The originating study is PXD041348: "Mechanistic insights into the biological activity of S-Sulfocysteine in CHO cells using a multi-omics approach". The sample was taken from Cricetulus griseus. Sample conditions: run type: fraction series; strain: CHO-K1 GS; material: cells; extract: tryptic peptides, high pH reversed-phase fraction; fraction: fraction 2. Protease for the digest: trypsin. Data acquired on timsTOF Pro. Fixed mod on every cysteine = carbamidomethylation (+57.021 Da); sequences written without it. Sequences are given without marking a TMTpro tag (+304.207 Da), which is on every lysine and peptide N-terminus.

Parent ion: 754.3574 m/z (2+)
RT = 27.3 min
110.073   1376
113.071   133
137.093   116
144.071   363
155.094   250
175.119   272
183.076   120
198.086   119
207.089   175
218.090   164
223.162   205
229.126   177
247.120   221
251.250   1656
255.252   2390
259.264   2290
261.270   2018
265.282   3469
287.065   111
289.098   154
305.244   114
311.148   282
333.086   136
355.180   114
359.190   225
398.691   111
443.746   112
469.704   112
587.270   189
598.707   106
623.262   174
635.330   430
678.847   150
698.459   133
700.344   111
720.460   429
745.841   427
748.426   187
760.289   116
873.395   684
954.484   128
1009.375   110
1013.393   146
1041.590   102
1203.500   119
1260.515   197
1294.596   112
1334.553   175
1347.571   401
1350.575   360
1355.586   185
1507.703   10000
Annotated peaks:
ion	m/z
y1+ +R	175.119
y6+	760.289
y7+ +L	873.395
b3+ +SQD	635.330
b4+ +L	748.426
p-NH3++	745.841
p+	1507.703
immonium H	110.073
Peptide call: SQDLHCGACR [0.90]
PTMs: only the fixed ones
Theoretical neutral mass: 1506.6992 Da
Share of listed intensity explained: 42%
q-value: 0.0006
Protein match: Canopy FGF signaling regulator 2 (Cnpy2, G3HRP2)
Protein positions: 23-32
Taxon: Cricetulus griseus
Precursor neutral mass: 1506.700 Da
Residues the ladder does not order: S1-D3, H5-C9